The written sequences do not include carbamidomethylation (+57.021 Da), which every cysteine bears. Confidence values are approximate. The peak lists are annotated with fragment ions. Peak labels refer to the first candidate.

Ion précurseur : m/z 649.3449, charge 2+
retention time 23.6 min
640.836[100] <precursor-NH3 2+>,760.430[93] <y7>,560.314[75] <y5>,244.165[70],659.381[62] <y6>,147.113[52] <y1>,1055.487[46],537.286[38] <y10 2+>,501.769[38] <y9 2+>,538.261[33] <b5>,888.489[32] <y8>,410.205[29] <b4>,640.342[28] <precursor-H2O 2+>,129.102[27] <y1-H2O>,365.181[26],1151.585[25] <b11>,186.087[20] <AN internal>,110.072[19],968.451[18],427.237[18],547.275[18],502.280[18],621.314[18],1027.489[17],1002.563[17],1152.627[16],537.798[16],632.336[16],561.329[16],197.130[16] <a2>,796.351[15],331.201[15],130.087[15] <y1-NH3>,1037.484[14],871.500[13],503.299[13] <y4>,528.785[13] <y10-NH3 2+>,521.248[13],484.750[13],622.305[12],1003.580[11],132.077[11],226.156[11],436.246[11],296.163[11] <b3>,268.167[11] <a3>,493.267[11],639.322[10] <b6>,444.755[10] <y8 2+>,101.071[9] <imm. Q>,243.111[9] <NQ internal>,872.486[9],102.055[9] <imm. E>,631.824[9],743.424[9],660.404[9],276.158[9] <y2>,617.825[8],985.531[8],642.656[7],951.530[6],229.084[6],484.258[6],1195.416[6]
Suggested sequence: [Gln->pyro-Glu]-QLANQTVGRAEK
Match confidence: 99%
Mods: cyclisation to pyroglutamate on the N-terminus
Chemical formula: C54H92N18O19
Monoisotopic mass: 1296.6786 Da
Precursor error: -2.6 ppm
Explained intensity: 57%

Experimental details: The sample originates from Homo sapiens. Proteins were cut into peptides with trypsin. Fragmented using HCD.